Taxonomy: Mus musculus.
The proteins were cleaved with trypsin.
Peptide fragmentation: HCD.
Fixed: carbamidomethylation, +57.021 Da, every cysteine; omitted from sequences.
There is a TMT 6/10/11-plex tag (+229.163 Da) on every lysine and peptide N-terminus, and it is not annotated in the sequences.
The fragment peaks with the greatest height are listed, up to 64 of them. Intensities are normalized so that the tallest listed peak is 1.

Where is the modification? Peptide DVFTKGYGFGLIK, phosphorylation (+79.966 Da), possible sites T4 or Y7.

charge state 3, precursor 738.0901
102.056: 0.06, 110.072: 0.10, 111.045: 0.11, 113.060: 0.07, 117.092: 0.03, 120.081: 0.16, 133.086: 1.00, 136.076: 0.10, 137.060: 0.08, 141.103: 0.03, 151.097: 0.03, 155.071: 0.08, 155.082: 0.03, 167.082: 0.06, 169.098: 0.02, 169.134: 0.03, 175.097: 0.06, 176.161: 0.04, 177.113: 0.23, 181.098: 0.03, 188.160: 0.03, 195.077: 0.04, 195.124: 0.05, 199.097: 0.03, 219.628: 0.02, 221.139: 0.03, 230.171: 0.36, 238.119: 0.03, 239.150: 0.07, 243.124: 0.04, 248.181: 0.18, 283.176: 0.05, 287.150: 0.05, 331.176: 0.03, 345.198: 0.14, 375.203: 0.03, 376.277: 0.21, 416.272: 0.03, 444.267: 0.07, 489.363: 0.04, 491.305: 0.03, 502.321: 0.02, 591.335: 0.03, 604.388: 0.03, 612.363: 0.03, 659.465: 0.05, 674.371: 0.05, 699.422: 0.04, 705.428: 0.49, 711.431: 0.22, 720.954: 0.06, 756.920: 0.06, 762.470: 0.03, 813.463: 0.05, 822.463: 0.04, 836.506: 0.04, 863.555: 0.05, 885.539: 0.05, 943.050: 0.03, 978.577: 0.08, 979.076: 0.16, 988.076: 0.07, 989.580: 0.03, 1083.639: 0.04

With the modification at T4, the peptide reads DVFT[Phospho]KGYGFGLIK. Agreement with y9²⁺ at 720.954 and y8 at 1083.639 is found for T4 but not for Y7.

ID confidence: 0.99
Annotation: 376.277 y1; 489.363 y2; 659.465 y4; 863.555 y6; 1083.639 y8; 720.954 y9²⁺; 345.198 b1; 444.267 b2; 591.335 b3; 762.470 y10-H3PO4²⁺; 885.539 y12-H3PO4²⁺; 674.371 b4-H3PO4; 756.920 b10-H3PO4²⁺; 813.463 b11-H3PO4²⁺; 416.272 a2; 705.428 precursor-H3PO4³⁺; 375.203 GFGL internal; 120.081 immonium F; 136.076 immonium Y; 230.171 whole tag